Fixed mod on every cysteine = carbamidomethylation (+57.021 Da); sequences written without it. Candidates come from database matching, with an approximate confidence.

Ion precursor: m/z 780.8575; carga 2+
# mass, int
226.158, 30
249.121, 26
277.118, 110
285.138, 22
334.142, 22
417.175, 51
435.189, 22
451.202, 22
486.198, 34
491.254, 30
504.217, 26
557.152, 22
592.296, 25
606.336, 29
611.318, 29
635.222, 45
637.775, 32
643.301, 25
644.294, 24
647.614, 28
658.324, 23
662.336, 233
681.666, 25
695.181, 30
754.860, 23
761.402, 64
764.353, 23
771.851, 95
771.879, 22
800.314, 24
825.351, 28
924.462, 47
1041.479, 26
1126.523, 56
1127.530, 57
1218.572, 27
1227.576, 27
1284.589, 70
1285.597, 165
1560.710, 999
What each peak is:
662.34: y6
761.40: y7
924.46: y8
1126.52: y10
1227.58: y11
1284.59: y12
277.12: b2
334.14: b3
435.19: b4
800.31: b7
417.18: b4-H2O
504.22: b5-H2O
249.12: a2
771.85: p-H2O 2+
1560.71: p
1127.53: y10 iso1
Assignment: FEGTSDYVATDDLK
Assignment confidence: probable
Molecular formula: C68H101N15O27; Bonds covered: 6 of 13; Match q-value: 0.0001; From protein: ATP-dependent protease subunit (CCNA_01522, A0A0H3C7K1); Location: 5-18; Taxon: Caulobacter vibrioides; Residues the ladder does not order: F1-E2, S5-D6, A9-K14

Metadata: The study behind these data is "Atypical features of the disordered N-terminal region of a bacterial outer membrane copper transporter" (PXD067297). The analysed material came from Caulobacter vibrioides NA1000. Proteolysis: trypsin. Data acquired on timsTOF Pro.